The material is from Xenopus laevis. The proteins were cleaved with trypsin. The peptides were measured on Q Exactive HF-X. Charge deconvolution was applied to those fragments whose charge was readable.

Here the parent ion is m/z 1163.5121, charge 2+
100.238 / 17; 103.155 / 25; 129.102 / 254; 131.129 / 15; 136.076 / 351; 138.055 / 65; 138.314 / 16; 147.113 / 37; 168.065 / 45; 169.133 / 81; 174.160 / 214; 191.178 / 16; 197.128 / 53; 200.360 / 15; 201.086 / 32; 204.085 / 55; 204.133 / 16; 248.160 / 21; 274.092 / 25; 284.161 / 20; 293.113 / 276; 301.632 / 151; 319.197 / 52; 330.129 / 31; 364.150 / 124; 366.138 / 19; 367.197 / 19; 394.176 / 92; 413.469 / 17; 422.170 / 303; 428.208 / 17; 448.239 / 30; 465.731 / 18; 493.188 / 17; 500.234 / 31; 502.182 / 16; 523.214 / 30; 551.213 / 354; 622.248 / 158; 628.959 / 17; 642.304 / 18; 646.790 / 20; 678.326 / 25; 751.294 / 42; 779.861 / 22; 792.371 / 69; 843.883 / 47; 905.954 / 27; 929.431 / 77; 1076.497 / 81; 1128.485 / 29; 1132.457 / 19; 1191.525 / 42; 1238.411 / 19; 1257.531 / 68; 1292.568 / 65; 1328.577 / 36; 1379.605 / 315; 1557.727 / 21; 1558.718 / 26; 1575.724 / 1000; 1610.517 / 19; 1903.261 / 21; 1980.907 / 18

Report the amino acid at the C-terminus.
Lysine (K).

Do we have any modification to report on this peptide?
Yes; cyclisation to pyroglutamate on the N-terminus.

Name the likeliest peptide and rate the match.
(-17.03)-QFYEAEPVSTDFHNTEEATK
Estimated confidence: 99%

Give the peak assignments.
{"y1": 147.113, "y2": 248.160, "y3": 319.197, "y4": 448.239, "y6": 678.326, "y7": 792.371, "y8": 929.431, "y9": 1076.497, "y10": 1191.525, "y11": 1292.568, "y11 2+": 646.790, "y12": 1379.605, "y14": 1575.724, "b3": 422.170, "b4": 551.213, "b5": 622.248, "b6": 751.294, "y1-H2O": 129.102, "y14-H2O": 1557.727, "y15-H2O 2+": 843.883, "a3": 394.176, "a4": 523.214, "internal PV-CO": 169.133, "internal PV": 197.128, "internal EA": 201.086, "internal PVS": 284.161, "internal YE": 293.113, "internal EAE": 330.129, "internal YEA": 364.150, "internal YEAE": 493.188, "internal PVSTD": 500.234, "imm Y": 136.076, "y14-H2O M+1": 1558.718}

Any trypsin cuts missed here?
No.

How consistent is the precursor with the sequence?
The calculated value is m/z 1163.5109, and the resulting error is +1.0 ppm.